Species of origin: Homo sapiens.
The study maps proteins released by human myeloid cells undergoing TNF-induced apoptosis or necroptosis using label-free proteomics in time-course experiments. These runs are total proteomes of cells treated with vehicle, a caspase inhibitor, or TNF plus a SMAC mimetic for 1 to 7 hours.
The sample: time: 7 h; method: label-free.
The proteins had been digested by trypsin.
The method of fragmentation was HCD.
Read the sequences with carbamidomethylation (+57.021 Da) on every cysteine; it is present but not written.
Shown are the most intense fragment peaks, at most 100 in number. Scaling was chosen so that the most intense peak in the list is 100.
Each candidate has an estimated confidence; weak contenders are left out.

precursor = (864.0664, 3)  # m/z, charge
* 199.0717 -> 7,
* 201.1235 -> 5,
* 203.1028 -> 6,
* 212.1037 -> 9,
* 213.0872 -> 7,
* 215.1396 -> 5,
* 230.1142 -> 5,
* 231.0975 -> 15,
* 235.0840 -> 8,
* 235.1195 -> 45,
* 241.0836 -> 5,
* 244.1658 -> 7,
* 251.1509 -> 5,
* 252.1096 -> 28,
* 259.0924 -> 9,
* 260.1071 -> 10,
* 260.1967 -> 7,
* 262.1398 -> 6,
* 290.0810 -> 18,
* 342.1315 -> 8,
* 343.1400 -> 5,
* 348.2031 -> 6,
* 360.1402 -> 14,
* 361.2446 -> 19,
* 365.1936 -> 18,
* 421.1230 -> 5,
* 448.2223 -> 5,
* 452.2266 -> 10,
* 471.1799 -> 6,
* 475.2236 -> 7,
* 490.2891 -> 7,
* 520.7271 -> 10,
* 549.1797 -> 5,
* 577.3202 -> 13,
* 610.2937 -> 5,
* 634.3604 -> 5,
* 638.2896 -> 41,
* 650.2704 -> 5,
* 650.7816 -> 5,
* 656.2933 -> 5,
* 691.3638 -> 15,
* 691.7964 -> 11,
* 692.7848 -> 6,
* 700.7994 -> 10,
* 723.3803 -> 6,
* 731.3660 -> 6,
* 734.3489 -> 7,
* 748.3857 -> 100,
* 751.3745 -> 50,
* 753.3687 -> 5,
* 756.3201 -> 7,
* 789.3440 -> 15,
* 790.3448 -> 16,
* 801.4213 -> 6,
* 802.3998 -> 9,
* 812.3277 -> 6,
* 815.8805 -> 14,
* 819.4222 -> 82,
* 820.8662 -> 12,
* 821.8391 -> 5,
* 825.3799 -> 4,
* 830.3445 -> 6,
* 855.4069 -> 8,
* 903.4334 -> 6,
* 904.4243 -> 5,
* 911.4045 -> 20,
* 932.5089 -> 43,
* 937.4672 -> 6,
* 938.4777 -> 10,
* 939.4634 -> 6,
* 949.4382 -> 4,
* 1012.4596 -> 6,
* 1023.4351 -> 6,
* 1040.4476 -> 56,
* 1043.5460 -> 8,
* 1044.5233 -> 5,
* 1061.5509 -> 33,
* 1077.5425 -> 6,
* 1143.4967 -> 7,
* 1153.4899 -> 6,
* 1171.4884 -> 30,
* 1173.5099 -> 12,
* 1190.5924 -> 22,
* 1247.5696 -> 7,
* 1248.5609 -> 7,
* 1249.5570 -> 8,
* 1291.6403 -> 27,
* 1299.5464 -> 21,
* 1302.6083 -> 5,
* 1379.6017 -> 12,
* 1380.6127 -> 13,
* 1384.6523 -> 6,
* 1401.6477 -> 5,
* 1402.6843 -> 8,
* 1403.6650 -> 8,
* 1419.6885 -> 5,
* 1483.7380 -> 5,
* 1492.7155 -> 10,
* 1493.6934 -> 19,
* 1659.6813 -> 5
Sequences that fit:
#1 NHLSGEICEMQTEELAGNSETLK - near certain
Formula: C105H172N30O42S2
Precursor error: +3.4 ppm
Bonds covered: 19 of 22
Protein match: Pericentriolar material 1 protein (PCM1, Q15154)
Protein positions: 1992-2014
Taxon: Homo sapiens
Measured neutral mass: 2589.177 Da
Order not shown by the fragments: N1-H2, G5-E6, L22-K23
Fragment assignments: 201.1235 [int LS]; 203.1028 [int TE-CO]; 212.1037 [int QT-H2O]; 213.0872 [int TE-H2O]; 215.1396 [int TL]; 230.1142 [int QT]; 231.0975 [int TE]; 235.0840 [b2-NH3]; 241.0836 [int EE-H2O]; 251.1509 [int HL]; 252.1096 [b2]; 259.0924 [int EE]; 260.1071 [int MQ]; 260.1967 [y2]; 290.0810 [int CE]; 342.1315 [int TEE-H2O]; 360.1402 [int TEE]; 361.2446 [y3]; 365.1936 [b3]; 421.1230 [int CEM]; 452.2266 [b4]; 490.2891 [y4]; 520.7271 [b9++]; 549.1797 [int CEMQ]; 577.3202 [y5]; 610.2937 [a6]; 638.2896 [b6]; 691.3638 [y6]; 691.7964 [b12-H2O++]; 700.7994 [b12++]; 723.3803 [a7]; 734.3489 [b7-NH3]; 748.3857 [y7]; 751.3745 [b7]; 756.3201 [b13-H2O++]; 802.3998 [y8-NH3]; 819.4222 [y8]; 911.4045 [b8]; 932.5089 [y9]; 1012.4596 [a9]; 1040.4476 [b9]; 1043.5460 [y10-H2O]; 1044.5233 [y10-NH3]; 1061.5509 [y10]; 1143.4967 [a10]; 1171.4884 [b10]; 1190.5924 [y11]; 1291.6403 [y12]; 1299.5464 [b11]; 1419.6885 [y13]